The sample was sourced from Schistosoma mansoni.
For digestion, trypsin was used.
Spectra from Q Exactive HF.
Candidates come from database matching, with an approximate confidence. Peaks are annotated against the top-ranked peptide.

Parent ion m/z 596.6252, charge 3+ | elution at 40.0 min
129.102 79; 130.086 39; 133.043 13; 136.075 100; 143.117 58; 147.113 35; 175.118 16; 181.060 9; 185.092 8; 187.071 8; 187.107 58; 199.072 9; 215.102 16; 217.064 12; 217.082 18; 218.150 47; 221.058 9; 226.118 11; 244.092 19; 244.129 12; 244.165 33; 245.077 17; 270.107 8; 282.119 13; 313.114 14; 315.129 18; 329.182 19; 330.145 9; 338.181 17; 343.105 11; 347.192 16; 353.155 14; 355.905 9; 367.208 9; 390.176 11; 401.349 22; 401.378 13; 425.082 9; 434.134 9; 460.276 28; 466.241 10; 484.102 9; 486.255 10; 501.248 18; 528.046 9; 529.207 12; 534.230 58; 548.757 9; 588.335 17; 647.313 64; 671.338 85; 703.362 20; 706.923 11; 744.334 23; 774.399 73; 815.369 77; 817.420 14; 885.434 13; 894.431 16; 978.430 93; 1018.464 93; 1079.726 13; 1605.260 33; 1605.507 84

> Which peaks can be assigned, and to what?
- y1-H2O, 129.102
- y1-NH3, 130.086
- y1, 147.113
- y2, 218.150
- internal ENA, 315.129
- y3-H2O, 329.182
- y3, 347.192
- y4, 460.276
- b4, 486.255
- y5, 588.335
- b6, 671.338
- y6, 703.362
- y7, 774.399
- b8, 885.434
- precursor^2, 894.431
- y9, 1018.464

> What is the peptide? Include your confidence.
LDKENAVDEADQLEAK
Est. probability: 0.99

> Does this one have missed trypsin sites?
1; cleavage was missed after K3.

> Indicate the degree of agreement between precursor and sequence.
The computed m/z is 596.6268; the error is therefore -2.6 ppm.

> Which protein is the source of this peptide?
Tropomyosin-2 (P42638), residues 13 to 28 (other genes whose proteins hold it: 3).

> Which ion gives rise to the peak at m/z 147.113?
Peak at m/z 147.113, assigned y1: the last residue (K), charge 1+.